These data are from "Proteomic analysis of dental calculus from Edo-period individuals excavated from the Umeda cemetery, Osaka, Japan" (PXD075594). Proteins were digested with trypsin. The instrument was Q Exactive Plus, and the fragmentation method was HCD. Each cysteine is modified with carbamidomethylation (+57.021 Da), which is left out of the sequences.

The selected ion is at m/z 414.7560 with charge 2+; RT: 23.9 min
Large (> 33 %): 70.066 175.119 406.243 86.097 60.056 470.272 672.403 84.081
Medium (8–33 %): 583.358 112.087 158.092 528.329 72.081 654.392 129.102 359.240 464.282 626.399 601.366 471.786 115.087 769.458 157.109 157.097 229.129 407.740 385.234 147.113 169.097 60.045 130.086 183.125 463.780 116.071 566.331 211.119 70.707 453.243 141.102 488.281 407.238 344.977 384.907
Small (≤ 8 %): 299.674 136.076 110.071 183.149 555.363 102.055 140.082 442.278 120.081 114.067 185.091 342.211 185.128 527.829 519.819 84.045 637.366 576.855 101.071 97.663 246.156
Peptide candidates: {"RAIELAR": "55%", "RAIQ(deam)IAR": "35%"}
What each peak is, assuming the first: 84.045 is Imm-E-H2O | 86.097 is Imm-L/I | 102.055 is Imm-E | 112.087 is Imm-R-NH3 | 157.109 is y(1)-H2O | 158.092 is y(1)-NH3 | 175.119 is y(1) | 185.128 is int(AI) | 211.119 is b(2)-NH3 | 229.129 is y(2)-NH3 | 246.156 is y(2) | 342.211 is y(3)-NH3 | 359.240 is y(3) | 406.243 is p-NH3++ | 442.278 is a(4) | 453.243 is b(4)-NH3 | 470.272 is b(4) | 488.281 is y(4) | 555.363 is a(5) | 566.331 is b(5)-NH3 | 583.358 is b(5) | 601.366 is y(5) | 626.399 is a(6) | 637.366 is b(6)-NH3 | 654.392 is b(6) | 672.403 is y(6)